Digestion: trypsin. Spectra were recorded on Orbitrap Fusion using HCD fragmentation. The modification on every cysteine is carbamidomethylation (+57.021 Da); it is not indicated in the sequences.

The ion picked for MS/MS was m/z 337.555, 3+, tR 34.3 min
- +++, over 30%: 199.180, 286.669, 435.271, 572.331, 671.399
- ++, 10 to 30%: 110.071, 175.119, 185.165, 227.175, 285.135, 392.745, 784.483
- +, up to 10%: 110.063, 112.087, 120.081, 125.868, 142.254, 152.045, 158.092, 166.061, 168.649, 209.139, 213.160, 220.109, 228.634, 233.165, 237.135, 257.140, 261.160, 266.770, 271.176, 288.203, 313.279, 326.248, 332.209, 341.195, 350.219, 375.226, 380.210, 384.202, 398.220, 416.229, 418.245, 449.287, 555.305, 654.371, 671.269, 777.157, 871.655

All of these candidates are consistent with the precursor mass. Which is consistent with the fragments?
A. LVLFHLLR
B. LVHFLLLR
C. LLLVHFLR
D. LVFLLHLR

Answer: C

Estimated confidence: very high, 99%
Fragment annotation: 110.071 [immonium H] | 112.087 [immonium R-NH3] | 120.081 [immonium F] | 158.092 [y1-NH3] | 175.119 [y1] | 185.165 [int. LV-CO] | 199.180 [a2] | 209.139 [int. VH-CO] | 213.160 [int. LV] | 227.175 [b2] | 233.165 [int. FL-CO] | 237.135 [int. VH] | 257.140 [int. HF-CO] | 261.160 [int. FL] | 271.176 [y2-NH3] | 285.135 [int. HF] | 286.669 [y4^2] | 288.203 [y2] | 350.219 [int. LVH] | 384.202 [int. VHF] | 392.745 [y6^2] | 398.220 [int. HFL] | 418.245 [y3-NH3] | 435.271 [y3] | 449.287 [y7^2] | 555.305 [y4-NH3] | 572.331 [y4] | 654.371 [y5-NH3] | 671.399 [y5] | 784.483 [y6]